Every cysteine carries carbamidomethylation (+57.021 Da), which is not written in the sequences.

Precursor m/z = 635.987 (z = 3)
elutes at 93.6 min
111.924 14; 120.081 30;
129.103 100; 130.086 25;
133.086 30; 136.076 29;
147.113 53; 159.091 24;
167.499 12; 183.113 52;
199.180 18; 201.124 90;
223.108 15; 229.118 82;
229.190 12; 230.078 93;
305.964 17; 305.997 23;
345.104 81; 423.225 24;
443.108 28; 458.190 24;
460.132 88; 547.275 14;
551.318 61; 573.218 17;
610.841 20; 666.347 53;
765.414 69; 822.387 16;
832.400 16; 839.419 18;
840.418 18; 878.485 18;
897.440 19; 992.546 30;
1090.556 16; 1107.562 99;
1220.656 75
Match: IDNDDIIDNLVDKFEK
Certainty: high
PTMs: none; Calculated mass: 1904.9367 Da; Share of listed intensity explained: 77%; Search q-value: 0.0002; Species: Clostridioides difficile; Observed mass: 1904.939 Da; Order not shown by the fragments: I1-D2, N3-D4, F14-E15
Fragment matches:
- y1-H2O, 129.103
- y9, 1107.562
- int DN, 230.078
- a2, 201.124
- int DNDD, 460.132
- b2, 229.118
- int DND, 345.104
- y10, 1220.656
- y6, 765.414
- y4, 551.318
- y1, 147.113
- y5, 666.347
- F immonium, 120.081
- y8, 992.546
- y1-NH3, 130.086
- b4, 458.190
- y3, 423.225
- y10^2, 610.841
- y7, 878.485
- y14^2, 839.419
- b5, 573.218
- y9-NH3, 1090.556

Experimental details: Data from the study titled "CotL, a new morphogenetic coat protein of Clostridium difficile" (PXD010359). The sample material stems from Clostridioides difficile 630. Proteins were proteolysed with trypsin. The instrument was Q Exactive HF, and the fragmentation method was HCD.